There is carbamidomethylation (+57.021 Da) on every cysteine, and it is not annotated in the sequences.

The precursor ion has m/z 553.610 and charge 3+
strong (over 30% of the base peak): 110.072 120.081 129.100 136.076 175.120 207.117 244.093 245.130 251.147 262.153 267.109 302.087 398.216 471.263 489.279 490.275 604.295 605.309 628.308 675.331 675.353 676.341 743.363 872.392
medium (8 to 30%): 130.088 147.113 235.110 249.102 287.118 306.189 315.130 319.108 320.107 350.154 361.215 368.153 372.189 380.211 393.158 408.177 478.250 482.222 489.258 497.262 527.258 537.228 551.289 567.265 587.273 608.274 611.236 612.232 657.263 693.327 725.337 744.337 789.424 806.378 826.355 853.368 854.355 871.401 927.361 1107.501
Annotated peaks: {"y1 +R": 175.120, "y2 +S": 262.153, "y3 +V": 361.215, "y4 +Q": 489.279, "y5 +D": 604.295, "y6 +A": 675.331, "b3 +FLH": 398.216, "b4 +E": 527.258, "b5 +T": 628.308, "b7 +NE": 871.401, "y4-H2O": 471.263, "y5-NH3": 587.273, "b3-H2O": 380.211, "b6-NH3": 725.337, "b7-H2O": 853.368, "b7-NH3": 854.355, "int(ADQ)": 315.130, "int(HET)": 368.153, "immonium H": 110.072, "immonium F": 120.081}
Putative peptide: FLHETNEIADQVSR, confident
Formula: C71H111N21O25
Monoisotopic mass: 1657.8060 Da
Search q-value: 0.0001
Source protein: Intraflagellar transport protein 172 homolog (Ift172, Q6VH22)
Residues: 659-672
Protein's organism: Mus musculus
Precursor neutral mass: 1657.808 Da
Residues whose order the peaks leave open: F1-H3, N6-E7

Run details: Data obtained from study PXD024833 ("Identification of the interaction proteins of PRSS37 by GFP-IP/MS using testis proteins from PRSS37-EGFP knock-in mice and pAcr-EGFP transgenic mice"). The sample was prepared from Mus musculus. Recorded for this sample: material: testis; genotype: PRSS37-EGFP knock-in heterozygous; extract: anti-GFP immunoprecipitation. Cleaved with trypsin. Acquired on TripleTOF 5600.